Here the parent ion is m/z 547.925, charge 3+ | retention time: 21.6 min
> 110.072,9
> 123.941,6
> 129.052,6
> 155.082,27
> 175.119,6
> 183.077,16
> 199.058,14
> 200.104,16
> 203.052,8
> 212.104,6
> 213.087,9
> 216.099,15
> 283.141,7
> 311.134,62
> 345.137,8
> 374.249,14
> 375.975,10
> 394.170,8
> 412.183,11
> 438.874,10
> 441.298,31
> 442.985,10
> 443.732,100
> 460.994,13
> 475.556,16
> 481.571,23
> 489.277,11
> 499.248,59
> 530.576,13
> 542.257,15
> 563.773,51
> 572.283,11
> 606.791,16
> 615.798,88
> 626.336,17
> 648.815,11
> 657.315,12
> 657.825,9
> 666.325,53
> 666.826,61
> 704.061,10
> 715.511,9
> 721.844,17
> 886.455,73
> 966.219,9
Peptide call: (pyro)-QAQTSQEPYHDKAR (99%)
Mods: cyclisation to pyroglutamate on the N-terminus
Formula: C69H104N22O25
Calculated mass: 1640.7543 Da
Protein: Lymphoid enhancer-binding factor 1 (LEF1, Q9UJU2)
Protein positions: 75-88
Precursor neutral mass: 1640.753 Da
Order taken from the database: Q1-A2, Q6-E7, P8-Y9, K12-A13
Ions assigned: 175.119 is y1 +R | 374.249 is y3 +KA | 489.277 is y4 +D | 626.336 is y5 +H | 886.455 is y7 +PY | 443.732 is y7²⁺ | 572.283 is y9²⁺ +QE | 615.798 is y10²⁺ +S | 666.325 is y11²⁺ +T | 183.077 is b2 +(pyro)-QA | 311.134 is b3 +Q | 412.183 is b4 +T | 499.248 is y8-H2O²⁺ | 563.773 is y9-NH3²⁺ | 606.791 is y10-H2O²⁺ | 657.315 is y11-H2O²⁺ | 721.844 is y12-NH3²⁺ | 394.170 is b4-H2O | 155.082 is a2 | 283.141 is a3 | 542.257 is precursor-NH3³⁺ | 200.104 is internal-AQ | 216.099 is internal-SQ | 110.072 is imm H | 666.826 is y11²⁺ iso1

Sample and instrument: This one is from Homo sapiens. Digested with trypsin. Fragmented using HCD.